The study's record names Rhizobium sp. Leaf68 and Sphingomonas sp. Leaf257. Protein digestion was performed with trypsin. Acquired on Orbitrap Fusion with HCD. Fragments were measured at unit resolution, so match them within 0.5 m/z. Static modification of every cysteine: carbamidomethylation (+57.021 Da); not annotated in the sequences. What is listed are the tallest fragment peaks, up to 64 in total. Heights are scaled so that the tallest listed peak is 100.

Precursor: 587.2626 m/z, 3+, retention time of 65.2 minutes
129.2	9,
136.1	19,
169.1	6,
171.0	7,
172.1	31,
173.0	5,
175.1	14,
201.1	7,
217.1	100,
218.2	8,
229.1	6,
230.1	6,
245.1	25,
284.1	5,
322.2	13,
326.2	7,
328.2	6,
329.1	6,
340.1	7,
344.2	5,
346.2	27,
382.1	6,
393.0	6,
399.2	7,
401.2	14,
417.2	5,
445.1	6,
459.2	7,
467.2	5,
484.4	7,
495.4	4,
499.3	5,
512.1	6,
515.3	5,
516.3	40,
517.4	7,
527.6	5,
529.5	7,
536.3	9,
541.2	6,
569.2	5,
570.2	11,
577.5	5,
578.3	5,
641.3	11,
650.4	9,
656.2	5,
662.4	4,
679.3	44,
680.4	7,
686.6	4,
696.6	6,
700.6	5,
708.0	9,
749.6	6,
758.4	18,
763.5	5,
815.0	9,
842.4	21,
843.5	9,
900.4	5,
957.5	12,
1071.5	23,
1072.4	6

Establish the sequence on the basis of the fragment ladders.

The precursor at m/z 587.2626 with charge 3+ has a neutral mass of 1758.766 Da.

y fragments, read from the C-terminus, starting with one water and one proton (19.018):
y1 175.1: +156.1 = R
y2 322.2: +147.1 = F
y3 459.2: +137.0 = H
y4 516.3: +57.1 = G
y5 679.3: +163.0 = Y
y6 842.4: +163.1 = Y
y7 957.5: +115.1 = D
y8 1071.5: +114.0 = N
Whole peptide (MH+) minus the last y ion: 688.3 = an unassigned stretch

Beginning at a proton (1.007), read the b ions from the N-terminus:
b2 245.1: +244.1 = tentatively D + E, or F + P, or L/I + M, or M(+15.99) + P, order unknown
b3 346.2: +101.1 = T

Given the precursor mass, the b ion at 346.2 and the y ion at 1071.5 break bonds that are 343.1 apart: an unassigned stretch

These singly charged ions give only part of the sequence: [gap 244.1]T[gap 343.1]NDYYGHFR.

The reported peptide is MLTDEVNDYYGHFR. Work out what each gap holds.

Gap 244.1 -> ML (244.125)
Gap 343.1 -> DEV (343.138)
Total: 1758.767 Da calculated, 1758.766 Da from the precursor.

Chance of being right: 99%
Peak identities:
* 136.1 = Y immonium
* 175.1 = y1
* 217.1 = a2
* 245.1 = b2
* 322.2 = y2
* 328.2 = b3-H2O
* 340.1 = y5(2+)
* 346.2 = b3
* 459.2 = y3
* 516.3 = y4
* 517.4 = y4 13C
* 536.3 = y8(2+)
* 541.2 = b9(2+)
* 641.3 = y10-H2O(2+)
* 650.4 = y10(2+)
* 679.3 = y5
* 680.4 = y5 13C
* 708.0 = y11(2+)
* 758.4 = y12(2+)
* 815.0 = y13(2+)
* 842.4 = y6
* 843.5 = y6 13C
* 900.4 = b8-H2O
* 957.5 = y7
* 1071.5 = y8
* 1072.4 = y8 13C